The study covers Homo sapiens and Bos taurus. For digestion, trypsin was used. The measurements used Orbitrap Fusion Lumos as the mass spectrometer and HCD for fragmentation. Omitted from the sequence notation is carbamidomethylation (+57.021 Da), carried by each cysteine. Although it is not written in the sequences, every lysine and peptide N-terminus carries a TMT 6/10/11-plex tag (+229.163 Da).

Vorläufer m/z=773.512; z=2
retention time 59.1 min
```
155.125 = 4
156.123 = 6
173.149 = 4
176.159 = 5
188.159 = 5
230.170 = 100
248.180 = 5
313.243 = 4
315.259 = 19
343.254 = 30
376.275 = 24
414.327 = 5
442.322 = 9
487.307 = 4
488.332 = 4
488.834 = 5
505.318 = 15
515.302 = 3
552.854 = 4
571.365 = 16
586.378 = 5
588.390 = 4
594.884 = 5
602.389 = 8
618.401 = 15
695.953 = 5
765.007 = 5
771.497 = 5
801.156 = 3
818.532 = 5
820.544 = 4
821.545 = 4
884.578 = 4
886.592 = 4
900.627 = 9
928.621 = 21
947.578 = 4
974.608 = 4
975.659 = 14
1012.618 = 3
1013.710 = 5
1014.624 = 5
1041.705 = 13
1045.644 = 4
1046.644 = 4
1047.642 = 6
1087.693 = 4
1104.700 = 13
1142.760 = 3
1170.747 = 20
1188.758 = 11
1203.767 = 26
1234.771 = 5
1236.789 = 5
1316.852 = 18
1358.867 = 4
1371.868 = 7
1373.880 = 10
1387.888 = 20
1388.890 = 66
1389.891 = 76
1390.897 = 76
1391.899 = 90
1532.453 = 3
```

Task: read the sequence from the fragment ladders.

With m/z 773.512 and charge 2+, the precursor has a neutral mass of 1545.009 Da.

Starting from water plus a proton (19.018), the y series reads from the C-terminus:
y1 376.275: +357.257 = K(+229.16)
y2 505.318: +129.043 = E
y3 618.401: +113.083 = L/I
y4 975.659: +357.258 = K(+229.16)
y5 1104.700: +129.041 = E
y6 1203.767: +99.067 = V
MH+ exceeds the last y ion by 342.25, corresponding to L/I with the terminal +229.16

From the N-terminus, the b series, with one proton (1.007) as its origin:
b1 343.254: +342.247 = L/I with the terminal +229.16
b2 442.322: +99.068 = V
b3 571.365: +129.043 = E
b4 928.621: +357.256 = K(+229.16)
b5 1041.705: +113.084 = L/I
b6 1170.747: +129.042 = E
Remaining mass between the last b ion and MH+ - H2O: 357.26 = K(+229.16)

It matches IVEKLEK, which is 1545.011 Da by calculation. Note that the steps do not separate L from I.

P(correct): 85%
Other contenders: LVEKLEK (prob. 15%)
Fragment assignments for the first candidate:
376.275 → y_1
505.318 → y_2
618.401 → y_3
975.659 → y_4
488.332 → y_4(2+)
1104.700 → y_5
552.854 → y_5(2+)
1203.767 → y_6
602.389 → y_6(2+)
343.254 → b_1
442.322 → b_2
571.365 → b_3
928.621 → b_4
1041.705 → b_5
1170.747 → b_6
487.307 → y_2-H2O
315.259 → a_1
414.327 → a_2
900.627 → a_4
1013.710 → a_5
1142.760 → a_6
586.378 → internal VEK
230.170 → intact tag
488.834 → y_4(2+) isotope